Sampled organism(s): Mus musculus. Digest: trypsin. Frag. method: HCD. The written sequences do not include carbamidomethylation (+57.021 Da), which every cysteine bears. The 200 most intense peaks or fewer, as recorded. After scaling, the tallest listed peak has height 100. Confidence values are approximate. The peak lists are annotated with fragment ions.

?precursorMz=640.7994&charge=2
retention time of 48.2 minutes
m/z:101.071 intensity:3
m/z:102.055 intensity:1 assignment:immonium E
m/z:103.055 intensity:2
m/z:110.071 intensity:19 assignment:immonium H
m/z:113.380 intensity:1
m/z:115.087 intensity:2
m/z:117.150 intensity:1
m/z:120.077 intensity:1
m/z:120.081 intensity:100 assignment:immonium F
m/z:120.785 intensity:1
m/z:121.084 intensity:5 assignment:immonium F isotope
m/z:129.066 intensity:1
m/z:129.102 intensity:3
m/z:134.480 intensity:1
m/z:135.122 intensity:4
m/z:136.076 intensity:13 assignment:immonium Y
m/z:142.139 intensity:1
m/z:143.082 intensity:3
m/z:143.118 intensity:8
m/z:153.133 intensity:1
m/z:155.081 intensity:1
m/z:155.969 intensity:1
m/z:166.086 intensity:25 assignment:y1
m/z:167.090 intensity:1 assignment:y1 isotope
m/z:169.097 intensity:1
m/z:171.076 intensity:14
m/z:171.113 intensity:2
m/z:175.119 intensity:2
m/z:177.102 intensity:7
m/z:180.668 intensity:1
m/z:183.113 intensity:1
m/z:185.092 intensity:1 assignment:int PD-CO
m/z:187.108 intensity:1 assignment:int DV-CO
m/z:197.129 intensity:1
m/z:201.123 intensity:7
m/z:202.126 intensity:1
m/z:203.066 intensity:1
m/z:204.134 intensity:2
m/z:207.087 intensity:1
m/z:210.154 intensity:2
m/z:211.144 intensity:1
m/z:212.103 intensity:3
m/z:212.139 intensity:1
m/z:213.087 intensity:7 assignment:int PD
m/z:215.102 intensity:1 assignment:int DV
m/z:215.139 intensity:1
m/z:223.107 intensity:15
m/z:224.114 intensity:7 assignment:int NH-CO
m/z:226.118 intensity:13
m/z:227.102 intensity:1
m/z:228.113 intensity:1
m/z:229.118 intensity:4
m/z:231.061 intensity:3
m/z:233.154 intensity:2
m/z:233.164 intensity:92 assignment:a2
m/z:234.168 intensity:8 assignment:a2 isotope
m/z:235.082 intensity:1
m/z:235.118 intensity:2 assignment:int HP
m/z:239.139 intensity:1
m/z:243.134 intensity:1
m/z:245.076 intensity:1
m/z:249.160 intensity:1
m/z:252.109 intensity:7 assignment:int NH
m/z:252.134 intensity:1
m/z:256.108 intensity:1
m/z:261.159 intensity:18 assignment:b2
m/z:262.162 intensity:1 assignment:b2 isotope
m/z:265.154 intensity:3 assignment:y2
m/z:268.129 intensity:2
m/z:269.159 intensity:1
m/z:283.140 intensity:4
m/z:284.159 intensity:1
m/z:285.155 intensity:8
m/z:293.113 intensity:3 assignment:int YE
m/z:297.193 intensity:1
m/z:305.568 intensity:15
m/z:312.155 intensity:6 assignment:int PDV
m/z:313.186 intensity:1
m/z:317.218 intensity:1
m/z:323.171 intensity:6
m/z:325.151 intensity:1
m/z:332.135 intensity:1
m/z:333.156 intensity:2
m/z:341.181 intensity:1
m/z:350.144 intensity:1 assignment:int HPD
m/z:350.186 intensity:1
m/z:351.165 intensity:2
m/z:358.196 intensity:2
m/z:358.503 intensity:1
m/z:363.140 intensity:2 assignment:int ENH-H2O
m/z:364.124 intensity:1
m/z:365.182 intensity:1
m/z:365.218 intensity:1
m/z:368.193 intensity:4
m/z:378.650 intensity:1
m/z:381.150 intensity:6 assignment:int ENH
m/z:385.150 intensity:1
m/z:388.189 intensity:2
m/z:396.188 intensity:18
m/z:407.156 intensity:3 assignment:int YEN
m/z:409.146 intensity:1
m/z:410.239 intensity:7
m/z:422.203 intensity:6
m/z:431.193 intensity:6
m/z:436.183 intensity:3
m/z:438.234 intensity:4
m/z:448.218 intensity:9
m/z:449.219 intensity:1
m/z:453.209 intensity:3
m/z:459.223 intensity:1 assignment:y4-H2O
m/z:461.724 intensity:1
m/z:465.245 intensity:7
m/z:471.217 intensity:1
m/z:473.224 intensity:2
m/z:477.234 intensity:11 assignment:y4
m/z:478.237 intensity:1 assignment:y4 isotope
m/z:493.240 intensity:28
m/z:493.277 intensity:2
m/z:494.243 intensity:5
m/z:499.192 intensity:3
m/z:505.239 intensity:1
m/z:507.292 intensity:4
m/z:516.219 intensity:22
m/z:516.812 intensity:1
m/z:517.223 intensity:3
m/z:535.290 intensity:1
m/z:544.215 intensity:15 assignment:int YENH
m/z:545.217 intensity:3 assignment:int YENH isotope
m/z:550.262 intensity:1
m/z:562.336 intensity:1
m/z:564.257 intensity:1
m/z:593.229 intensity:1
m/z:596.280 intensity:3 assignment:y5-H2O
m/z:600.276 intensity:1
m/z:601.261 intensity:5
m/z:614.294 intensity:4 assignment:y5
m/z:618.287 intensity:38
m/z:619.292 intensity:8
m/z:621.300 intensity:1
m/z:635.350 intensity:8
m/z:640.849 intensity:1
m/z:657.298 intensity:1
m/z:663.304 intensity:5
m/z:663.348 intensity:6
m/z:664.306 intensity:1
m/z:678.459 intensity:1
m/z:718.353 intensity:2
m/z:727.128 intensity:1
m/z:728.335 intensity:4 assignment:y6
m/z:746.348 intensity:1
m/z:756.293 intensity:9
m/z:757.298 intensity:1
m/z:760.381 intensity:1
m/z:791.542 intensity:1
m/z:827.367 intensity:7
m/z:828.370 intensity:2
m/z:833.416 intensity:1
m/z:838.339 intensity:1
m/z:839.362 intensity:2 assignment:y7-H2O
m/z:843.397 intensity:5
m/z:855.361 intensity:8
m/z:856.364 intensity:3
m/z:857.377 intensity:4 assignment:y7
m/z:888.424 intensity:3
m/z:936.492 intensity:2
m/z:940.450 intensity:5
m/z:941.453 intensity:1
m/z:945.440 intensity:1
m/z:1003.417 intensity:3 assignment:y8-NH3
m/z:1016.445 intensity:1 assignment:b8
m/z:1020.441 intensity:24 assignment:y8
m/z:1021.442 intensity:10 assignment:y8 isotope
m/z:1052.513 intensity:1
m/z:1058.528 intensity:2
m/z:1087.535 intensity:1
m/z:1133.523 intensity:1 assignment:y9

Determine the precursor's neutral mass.
Result 1279.584 Da; calc: (m/z − 1.00728) × 2.

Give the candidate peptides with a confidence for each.
FIYENHPDVF, 0.99

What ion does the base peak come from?
The signal at m/z 120.081 corresponds to immonium F, namely the immonium ion of phenylalanine.

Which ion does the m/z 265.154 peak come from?
mz=265.154; ion=y2; description=the last 2 residues (VF), charge 1+

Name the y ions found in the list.
y1, y2, y4, y5, y6, y7, y8 and y9.

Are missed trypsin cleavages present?
No missed sites.